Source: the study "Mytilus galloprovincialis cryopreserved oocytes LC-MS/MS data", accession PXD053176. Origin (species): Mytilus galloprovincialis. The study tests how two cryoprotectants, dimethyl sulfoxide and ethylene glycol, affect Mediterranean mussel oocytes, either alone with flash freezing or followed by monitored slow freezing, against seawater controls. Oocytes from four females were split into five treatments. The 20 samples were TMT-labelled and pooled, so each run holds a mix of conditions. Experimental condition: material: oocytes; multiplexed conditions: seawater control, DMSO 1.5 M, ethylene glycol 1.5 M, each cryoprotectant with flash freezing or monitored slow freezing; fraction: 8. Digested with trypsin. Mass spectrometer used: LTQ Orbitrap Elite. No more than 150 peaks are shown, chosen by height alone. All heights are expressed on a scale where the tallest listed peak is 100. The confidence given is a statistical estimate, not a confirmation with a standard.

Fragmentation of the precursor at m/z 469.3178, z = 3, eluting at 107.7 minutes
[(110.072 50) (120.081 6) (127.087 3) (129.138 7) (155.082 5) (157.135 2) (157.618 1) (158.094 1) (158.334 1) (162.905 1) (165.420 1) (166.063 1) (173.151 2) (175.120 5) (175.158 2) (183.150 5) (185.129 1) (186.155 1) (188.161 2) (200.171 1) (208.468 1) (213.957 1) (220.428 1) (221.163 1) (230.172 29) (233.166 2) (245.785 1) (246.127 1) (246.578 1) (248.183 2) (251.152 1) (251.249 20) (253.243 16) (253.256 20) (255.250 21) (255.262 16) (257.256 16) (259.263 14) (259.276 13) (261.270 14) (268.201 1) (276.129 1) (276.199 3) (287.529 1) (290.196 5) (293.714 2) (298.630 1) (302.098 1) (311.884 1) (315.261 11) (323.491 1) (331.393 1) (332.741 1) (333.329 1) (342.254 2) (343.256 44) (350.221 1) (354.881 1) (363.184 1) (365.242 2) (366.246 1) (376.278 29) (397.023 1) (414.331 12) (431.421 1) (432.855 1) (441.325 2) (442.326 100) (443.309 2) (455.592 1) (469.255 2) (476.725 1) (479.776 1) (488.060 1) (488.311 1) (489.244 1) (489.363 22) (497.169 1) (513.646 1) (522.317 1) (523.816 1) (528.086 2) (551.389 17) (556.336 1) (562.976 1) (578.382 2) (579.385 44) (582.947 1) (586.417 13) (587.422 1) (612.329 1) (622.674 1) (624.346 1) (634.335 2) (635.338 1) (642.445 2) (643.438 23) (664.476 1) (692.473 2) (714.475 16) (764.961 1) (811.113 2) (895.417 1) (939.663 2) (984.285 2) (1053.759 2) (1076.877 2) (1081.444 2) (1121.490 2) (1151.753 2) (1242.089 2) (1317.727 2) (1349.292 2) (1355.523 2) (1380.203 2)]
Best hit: [TMT6plex]-LVHLAGPLK[TMT6plex]
Confidence: 0.99
Mass error: +6.6 ppm
Cleavages seen: 8 of 8
Protein: Uncharacterized protein (MGAL_10B088309, A0A8B6G622)
Location: 52-60
Precursor neutral mass: 1404.932 Da
Assignments:
m/z 110.072: imm H
m/z 127.087: internal-GP-CO
m/z 129.138: reporter ion
m/z 155.082: internal-GP
m/z 157.135: internal-LA-CO
m/z 185.129: internal-LA
m/z 230.172: whole tag
m/z 251.152: internal-HL
m/z 290.196: b3++
m/z 293.714: y3++
m/z 315.261: a1
m/z 343.256: b1
m/z 350.221: internal-VHL
m/z 376.278: y1
m/z 414.331: a2
m/z 442.326: b2
m/z 489.363: y2
m/z 551.389: a3
m/z 579.385: b3
m/z 586.417: y3
m/z 587.422: y3 isotope
m/z 643.438: y4
m/z 664.476: a4
m/z 692.473: b4
m/z 714.475: y5